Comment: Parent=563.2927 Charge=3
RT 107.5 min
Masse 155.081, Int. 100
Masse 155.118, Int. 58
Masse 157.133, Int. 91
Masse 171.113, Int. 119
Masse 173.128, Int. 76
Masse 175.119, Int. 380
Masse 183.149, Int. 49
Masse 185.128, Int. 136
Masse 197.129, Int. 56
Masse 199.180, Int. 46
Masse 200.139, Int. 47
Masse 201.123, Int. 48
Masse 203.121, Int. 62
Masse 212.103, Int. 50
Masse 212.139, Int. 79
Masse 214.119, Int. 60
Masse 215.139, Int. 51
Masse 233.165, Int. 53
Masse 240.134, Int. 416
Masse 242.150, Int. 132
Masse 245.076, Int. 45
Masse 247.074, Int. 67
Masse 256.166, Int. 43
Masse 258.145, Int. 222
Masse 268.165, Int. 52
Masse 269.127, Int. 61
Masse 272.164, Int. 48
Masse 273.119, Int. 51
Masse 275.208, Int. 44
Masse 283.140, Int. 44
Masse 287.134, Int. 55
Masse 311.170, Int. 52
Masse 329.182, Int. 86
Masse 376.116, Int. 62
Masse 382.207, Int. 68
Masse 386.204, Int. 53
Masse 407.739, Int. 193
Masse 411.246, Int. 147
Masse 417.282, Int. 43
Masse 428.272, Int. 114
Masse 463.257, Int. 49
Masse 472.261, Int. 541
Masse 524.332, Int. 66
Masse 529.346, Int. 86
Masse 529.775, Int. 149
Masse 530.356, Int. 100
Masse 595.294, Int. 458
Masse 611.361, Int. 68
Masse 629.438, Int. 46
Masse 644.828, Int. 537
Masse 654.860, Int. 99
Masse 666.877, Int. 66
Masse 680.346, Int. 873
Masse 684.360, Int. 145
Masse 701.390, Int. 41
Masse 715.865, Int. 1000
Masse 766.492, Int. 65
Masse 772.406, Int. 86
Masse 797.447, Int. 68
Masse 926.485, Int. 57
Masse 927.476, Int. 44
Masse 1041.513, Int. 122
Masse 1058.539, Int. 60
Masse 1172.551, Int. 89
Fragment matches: y12 2+ 715.865, y11 2+ 680.346, y7 2+ 472.261, y10 2+ 644.828, y9 2+ 595.294, b3-H2O 240.134, y1 175.119, b3 258.145, y6 2+ 407.739, y8 2+ 529.775, y3-NH3 411.246, y5-NH3 684.360, int IA 185.128, int AAV 242.150, y8-NH3 1041.513, int AV 171.113, y3 428.272, int IA-CO 157.133, y9-NH3 1172.551, y13 2+ 772.406, b4 329.182, int SI-CO 173.128, y6-NH3 797.447, b5-H2O 382.207, int MD 247.074, y4-NH3 524.332, int MDE 376.116, y8 1058.539, y7-NH3 926.485, b4-H2O 311.170, y7-H2O 2+ 463.257, int SI 201.123, int DE 245.076, int IAA 256.166, y5 701.390
Proposed peptide: GSIAAVMDELC[Carbamidomethyl]LPRR
Posterior probability: 99%
Modifications: carbamidomethylation on C11
Elemental formula: C70H122N22O22S2
Monoisotopic mass: 1686.8545 Da
Error: +1.0 ppm
Bonds covered: 11 of 14
Source protein: C4-dicarboxylate transport transcriptional regulatory protein DctD (dctD-1, Q5LS76)
Observed mass: 1686.856 Da
Residues the ladder does not order: G1-S2, C11-L12, P13-R14

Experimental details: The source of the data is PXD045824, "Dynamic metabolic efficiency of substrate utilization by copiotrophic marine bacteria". Species in the dataset: Alteromonas macleodii and Ruegeria pomeroyi DSS-3. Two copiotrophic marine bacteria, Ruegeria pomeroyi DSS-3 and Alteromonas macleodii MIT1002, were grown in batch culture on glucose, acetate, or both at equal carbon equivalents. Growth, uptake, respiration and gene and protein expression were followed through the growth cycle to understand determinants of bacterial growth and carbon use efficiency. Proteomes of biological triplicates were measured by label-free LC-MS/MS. Proteolytic enzyme: trypsin. Instrument: Orbitrap Fusion.